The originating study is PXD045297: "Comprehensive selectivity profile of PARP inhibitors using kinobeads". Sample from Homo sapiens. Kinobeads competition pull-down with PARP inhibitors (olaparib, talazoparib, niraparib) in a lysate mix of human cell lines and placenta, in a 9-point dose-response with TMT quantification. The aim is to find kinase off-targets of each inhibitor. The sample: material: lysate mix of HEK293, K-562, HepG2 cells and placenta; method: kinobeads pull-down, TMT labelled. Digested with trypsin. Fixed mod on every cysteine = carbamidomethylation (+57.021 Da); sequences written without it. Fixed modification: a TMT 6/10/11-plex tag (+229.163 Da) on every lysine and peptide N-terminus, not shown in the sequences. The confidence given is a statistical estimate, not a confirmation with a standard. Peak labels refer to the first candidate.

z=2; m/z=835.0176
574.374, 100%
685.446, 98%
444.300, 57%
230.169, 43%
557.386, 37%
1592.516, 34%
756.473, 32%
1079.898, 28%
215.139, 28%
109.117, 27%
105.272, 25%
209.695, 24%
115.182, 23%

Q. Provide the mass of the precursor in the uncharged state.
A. 1668.021 Da, obtained as 2 × (m/z − 1.00728).

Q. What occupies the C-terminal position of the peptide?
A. Lysine, symbol K.

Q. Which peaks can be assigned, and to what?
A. 574.37 is y3 | 444.30 is b2 | 557.39 is b3 | 685.45 is b4 | 756.47 is b5 | 230.17 is tag ion

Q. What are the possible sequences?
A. {"TLLQAPELPTK": 0.99}

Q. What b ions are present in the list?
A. b2, b3, b4 and b5.

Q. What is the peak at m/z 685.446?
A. The annotation at m/z 685.446 is b4, which stands for the first 4 residues (TLLQ), charge 1+.

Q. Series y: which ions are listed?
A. y3.